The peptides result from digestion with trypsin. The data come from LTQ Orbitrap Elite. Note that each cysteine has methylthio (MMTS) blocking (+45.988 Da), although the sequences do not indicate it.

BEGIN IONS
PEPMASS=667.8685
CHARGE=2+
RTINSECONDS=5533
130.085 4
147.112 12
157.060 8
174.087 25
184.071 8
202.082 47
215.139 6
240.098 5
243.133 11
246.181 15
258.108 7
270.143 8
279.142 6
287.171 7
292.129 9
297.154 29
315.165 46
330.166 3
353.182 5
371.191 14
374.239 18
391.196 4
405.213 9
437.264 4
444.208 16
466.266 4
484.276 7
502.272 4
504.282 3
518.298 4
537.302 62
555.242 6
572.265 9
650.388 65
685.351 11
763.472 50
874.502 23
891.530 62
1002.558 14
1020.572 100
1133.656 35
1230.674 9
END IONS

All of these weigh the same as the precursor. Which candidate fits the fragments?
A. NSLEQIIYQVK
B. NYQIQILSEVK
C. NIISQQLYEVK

A, that is, NSLEQIIYQVK.

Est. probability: 99%
Ion assignments: 1020.572 [y8] | 650.388 [y5] | 891.530 [y7] | 537.302 [y4] | 763.472 [y6] | 202.082 [b2] | 315.165 [b3] | 1133.656 [y9] | 297.154 [b3-H2O] | 174.087 [a2] | 874.502 [y7-NH3] | 374.239 [y3] | 444.208 [b4] | 246.181 [y2] | 1002.558 [y8-H2O] | 371.191 [internal LEQ] | 147.112 [y1] | 685.351 [b6] | 243.133 [internal LE] | 405.213 [internal IYQ] | 292.129 [internal YQ] | 572.265 [b5] | 184.071 [b2-H2O] | 484.276 [internal LEQI] | 258.108 [internal EQ] | 287.171 [a3] | 215.139 [internal LE-CO] | 555.242 [b5-NH3] | 353.182 [internal LEQ-H2O] | 240.098 [internal EQ-H2O] | 391.196 [internal YQV] | 518.298 [internal QIIY] | 130.085 [y1-NH3] | 502.272 [y8-NH3++] | 330.166 [internal SLE] | 504.282 [internal IYQV]